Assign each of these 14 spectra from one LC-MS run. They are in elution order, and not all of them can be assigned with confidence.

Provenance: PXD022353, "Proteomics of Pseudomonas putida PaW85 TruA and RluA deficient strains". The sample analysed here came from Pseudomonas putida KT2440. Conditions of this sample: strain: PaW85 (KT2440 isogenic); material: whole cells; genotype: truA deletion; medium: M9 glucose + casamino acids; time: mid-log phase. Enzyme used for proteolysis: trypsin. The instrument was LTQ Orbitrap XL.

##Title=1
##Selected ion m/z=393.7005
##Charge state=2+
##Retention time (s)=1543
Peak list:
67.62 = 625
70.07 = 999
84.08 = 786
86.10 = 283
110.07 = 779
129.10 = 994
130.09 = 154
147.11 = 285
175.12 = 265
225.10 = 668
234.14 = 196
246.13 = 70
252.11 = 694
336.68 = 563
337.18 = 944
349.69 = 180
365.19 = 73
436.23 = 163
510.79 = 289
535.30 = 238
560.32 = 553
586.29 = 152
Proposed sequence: GGHVAMSK, probability 99%
Peak annotations: 147.11 y1; 234.14 y2; 365.19 y3; 436.23 y4; 535.30 y5; 336.68 y6++; 252.11 b3; 129.10 y1-H2O; 130.09 y1-NH3; 84.08 Imm-K-NH3; 110.07 Imm-H

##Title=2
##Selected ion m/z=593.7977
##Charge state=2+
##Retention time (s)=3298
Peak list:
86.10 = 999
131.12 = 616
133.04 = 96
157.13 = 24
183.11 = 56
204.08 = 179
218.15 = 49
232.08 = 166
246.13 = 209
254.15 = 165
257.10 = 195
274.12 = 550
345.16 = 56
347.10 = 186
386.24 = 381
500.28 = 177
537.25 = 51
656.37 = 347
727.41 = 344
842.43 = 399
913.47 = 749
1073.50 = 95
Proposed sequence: IC[+57.0215]ADAGVNPAAK, probability 99%
Peak annotations: 218.15 y2; 386.24 y4; 500.28 y5; 656.37 y7; 727.41 y8; 842.43 y9; 913.47 y10; 1073.50 y11; 537.25 y11++; 274.12 b2; 345.16 b3; 246.13 a2; 204.08 int. C[+57.0215]A-CO; 232.08 int. C[+57.0215]A; 347.10 int. C[+57.0215]AD; 86.10 Imm-L/I; 133.04 Imm-C(cam)

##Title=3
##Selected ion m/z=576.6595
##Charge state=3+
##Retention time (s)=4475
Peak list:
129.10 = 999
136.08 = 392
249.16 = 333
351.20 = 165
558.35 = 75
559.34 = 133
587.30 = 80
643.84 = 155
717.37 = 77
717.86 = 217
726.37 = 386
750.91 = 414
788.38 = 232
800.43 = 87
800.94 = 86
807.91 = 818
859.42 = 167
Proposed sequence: KVTLLADKAGQAEVER, probability 90%
Peak annotations: 788.38 y7; 859.42 y8; 587.30 y11++; 643.84 y12++; 750.91 y14++; 800.43 y15++

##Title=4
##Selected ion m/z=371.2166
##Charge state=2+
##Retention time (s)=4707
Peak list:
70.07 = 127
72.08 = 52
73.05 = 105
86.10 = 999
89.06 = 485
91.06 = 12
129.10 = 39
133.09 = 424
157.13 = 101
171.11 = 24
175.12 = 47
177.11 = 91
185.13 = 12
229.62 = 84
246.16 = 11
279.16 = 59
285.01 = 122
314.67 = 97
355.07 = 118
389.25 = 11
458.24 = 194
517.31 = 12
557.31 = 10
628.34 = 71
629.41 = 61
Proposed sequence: LGLPGER, probability 45%; LAVDPAR, probability 10%
Peak annotations (top candidate): 175.12 y1; 458.24 y4; 229.62 y4++; 628.34 y6; 314.67 y6++; 171.11 b2; 70.07 Imm-P; 86.10 Imm-L/I

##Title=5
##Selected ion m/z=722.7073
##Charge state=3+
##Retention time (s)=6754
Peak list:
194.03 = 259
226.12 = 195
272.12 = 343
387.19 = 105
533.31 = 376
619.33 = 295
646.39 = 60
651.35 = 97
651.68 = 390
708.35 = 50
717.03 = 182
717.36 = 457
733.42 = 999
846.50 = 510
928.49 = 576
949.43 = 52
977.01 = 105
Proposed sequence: FSGTDRIGDENKLSLGVTTR, probability 90%
Peak annotations: 533.31 y5; 646.39 y6; 733.42 y7; 846.50 y8; 949.43 b9; 717.36 b13++; 708.35 b13-H2O++; 717.03 prec-NH3+++

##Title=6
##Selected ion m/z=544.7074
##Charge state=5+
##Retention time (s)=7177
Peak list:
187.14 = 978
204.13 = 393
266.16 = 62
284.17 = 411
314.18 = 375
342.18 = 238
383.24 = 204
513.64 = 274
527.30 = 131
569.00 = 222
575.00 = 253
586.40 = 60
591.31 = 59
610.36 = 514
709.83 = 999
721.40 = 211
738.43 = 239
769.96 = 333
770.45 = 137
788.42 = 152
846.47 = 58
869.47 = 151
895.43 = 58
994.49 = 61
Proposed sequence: TGKPVNIKKPQFLSPSQMQNIVHK, probability 90%
Peak annotations: 284.17 y2; 383.24 y3; 610.36 y5; 738.43 y6; 869.47 y7; 591.31 y10++; 769.96 b14++; 513.64 b14+++; 575.00 b16+++; 266.16 y2-H2O; 721.40 y6-NH3

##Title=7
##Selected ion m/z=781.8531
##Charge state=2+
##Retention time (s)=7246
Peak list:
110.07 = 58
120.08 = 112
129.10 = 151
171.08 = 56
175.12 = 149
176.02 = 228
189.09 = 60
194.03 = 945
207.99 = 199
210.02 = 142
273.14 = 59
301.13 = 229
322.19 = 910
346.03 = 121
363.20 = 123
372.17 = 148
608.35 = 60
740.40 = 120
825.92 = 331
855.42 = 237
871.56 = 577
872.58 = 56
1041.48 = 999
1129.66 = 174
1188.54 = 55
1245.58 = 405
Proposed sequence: TSEGFGEDTYLTSR, probability 99%
Peak annotations: 175.12 y1; 363.20 y3; 740.40 y6; 855.42 y7; 1041.48 y9; 1188.54 y10; 1245.58 y11; 189.09 b2; 171.08 b2-H2O; 120.08 Imm-F

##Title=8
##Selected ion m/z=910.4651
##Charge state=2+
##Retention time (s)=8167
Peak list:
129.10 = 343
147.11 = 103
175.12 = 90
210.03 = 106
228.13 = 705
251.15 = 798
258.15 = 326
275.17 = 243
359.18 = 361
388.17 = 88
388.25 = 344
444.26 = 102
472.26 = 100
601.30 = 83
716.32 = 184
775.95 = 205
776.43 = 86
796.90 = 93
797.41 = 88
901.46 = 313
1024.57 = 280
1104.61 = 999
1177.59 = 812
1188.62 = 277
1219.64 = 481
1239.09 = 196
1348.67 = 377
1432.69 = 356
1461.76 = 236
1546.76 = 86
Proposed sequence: AGVMLEDGPAKFTDIQK, probability 99%
Peak annotations: 147.11 y1; 275.17 y2; 388.25 y3; 1104.61 y10; 1219.64 y11; 1348.67 y12; 1461.76 y13; 796.90 y14++; 228.13 b3; 359.18 b4; 472.26 b5; 601.30 b6; 716.32 b7; 1432.69 b14; 129.10 y1-H2O; 258.15 y2-NH3; 444.26 a5; 901.46 prec-H2O++

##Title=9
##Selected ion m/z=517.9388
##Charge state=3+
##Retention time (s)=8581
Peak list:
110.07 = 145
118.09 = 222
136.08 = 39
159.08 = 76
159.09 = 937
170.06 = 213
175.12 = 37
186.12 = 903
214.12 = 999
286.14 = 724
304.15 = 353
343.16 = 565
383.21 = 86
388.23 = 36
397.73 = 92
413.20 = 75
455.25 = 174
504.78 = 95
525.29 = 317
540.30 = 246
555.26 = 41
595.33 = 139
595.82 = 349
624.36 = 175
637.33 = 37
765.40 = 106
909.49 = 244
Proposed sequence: ASWQAVDGLVHVNR, probability 99%
Peak annotations: 175.12 y1; 388.23 y3; 525.29 y4; 624.36 y5; 397.73 y7++; 909.49 y8; 455.25 y8++; 504.78 y9++; 540.30 y10++; 159.08 b2; 595.33 y11-H2O++; 595.82 y11-NH3++; 186.12 int. VN-CO; 214.12 int. VN; 286.14 int. AVD; 343.16 int. AVDG; 110.07 Imm-H; 159.09 Imm-W

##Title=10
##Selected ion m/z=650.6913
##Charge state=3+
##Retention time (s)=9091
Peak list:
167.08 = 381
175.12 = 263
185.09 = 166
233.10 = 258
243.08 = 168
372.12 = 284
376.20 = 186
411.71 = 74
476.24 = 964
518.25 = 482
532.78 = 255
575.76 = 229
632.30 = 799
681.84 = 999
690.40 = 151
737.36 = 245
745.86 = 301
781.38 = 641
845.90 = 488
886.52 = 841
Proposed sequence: QLRSEHAELPVLMLSAR, probability 90%
Peak annotations: 175.12 y1; 690.40 y6; 886.52 y8; 376.20 b6++; 411.71 b7++; 476.24 b8++; 532.78 b9++

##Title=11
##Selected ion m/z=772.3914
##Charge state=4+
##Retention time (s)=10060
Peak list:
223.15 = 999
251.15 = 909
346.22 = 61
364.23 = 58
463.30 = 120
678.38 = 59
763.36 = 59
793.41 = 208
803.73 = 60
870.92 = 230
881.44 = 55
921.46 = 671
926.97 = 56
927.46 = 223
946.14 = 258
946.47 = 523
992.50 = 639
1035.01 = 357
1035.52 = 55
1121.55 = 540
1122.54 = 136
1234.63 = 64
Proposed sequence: HILVSSEDKC[+57.0215]NELKAQIEAGADFAEIAK, probability 90%
Peak annotations: 678.38 y6; 793.41 y7; 921.46 y9; 992.50 y10; 1121.55 y11; 1234.63 y12; 946.14 y26+++; 251.15 b2; 364.23 b3; 463.30 b4; 881.44 b8; 763.36 b13++; 926.97 b16++; 803.73 b22+++; 346.22 b3-H2O; 223.15 a2; 946.47 y26+++ iso1

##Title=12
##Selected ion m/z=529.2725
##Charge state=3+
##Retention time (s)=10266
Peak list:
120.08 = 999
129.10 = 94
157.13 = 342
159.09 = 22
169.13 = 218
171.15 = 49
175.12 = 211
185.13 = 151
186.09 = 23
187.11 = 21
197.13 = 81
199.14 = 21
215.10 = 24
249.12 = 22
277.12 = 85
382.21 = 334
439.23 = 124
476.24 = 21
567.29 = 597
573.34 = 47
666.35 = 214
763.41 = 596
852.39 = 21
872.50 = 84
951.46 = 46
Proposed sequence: ALFESAGFPVQTYR, probability 90%
Peak annotations: 175.12 y1; 439.23 y3; 567.29 y4; 666.35 y5; 763.41 y6; 382.21 y6++; 185.13 b2; 157.13 a2; 169.13 int. PV-CO; 197.13 int. PV; 249.12 int. FE-CO; 277.12 int. FE; 120.08 Imm-F

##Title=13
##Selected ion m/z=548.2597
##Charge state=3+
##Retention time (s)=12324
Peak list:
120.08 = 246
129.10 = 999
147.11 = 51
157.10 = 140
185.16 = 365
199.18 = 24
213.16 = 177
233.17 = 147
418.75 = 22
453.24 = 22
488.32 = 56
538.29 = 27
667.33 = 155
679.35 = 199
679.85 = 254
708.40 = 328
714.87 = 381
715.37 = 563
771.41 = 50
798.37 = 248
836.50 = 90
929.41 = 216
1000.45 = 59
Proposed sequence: GVLGMNAAMMEDYLK, probability 99%
Peak annotations: 147.11 y1; 538.29 y4; 667.33 y5; 798.37 y6; 929.41 y7; 1000.45 y8; 157.10 b2; 129.10 a2

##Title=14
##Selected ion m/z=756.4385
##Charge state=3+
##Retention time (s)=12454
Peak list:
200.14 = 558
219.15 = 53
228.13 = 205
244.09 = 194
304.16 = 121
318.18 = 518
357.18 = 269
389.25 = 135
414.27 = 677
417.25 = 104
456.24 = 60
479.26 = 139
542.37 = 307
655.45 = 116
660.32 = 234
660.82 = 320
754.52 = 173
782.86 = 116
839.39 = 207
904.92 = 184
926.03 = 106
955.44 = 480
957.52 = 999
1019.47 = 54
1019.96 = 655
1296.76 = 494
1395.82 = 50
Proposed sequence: IGFVVDQLVGQEEVVIKPLGK, probability 90%
Peak annotations: 414.27 y4; 542.37 y5; 655.45 y6; 754.52 y7; 1296.76 y12; 1395.82 y13; 926.03 y17++; 318.18 b3; 417.25 b4; 389.25 a4; 304.16 int. GFV; 357.18 int. DQL; 456.24 int. VDQL